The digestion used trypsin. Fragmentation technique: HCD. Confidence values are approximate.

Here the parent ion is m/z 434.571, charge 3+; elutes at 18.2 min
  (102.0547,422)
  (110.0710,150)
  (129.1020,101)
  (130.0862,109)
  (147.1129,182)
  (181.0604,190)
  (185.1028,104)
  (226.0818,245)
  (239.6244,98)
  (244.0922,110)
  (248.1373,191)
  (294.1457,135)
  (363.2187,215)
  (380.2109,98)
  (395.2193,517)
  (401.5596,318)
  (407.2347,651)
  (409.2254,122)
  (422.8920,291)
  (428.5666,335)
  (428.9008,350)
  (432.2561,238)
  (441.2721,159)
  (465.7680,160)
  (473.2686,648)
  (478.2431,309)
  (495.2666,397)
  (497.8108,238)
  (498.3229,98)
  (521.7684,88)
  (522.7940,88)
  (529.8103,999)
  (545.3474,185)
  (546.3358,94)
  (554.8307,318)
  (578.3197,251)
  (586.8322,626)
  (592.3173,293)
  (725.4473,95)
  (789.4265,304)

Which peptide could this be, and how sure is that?
ENLRPM(ox)IERK
Conf.: almost certain
Also possible: none found

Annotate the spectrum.
102.05 [a1], 129.10 [y1-18], 130.09 [y1-17], 147.11 [y1], 226.08 [b2-18], 244.09 [b2], 248.14 [b4-18^2], 363.22 [y6-64^2], 395.22 [y6^2], 428.57 [prec-18^3], 428.90 [prec-18^3 isotope], 432.26 [y3], 441.27 [y7-64^2], 473.27 [y7^2], 495.27 [b4-18], 497.81 [y8-64^2], 529.81 [y8^2], 554.83 [y9-64^2], 578.32 [y9-17^2], 586.83 [y9^2], 592.32 [b5-18], 789.43 [y6]

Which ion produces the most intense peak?
At m/z 529.8103 the ion is y8^2, which denotes the last 8 residues (LRPMIERK), charge 2+.

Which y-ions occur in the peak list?
y1, y3, y6, y7, y8 and y9.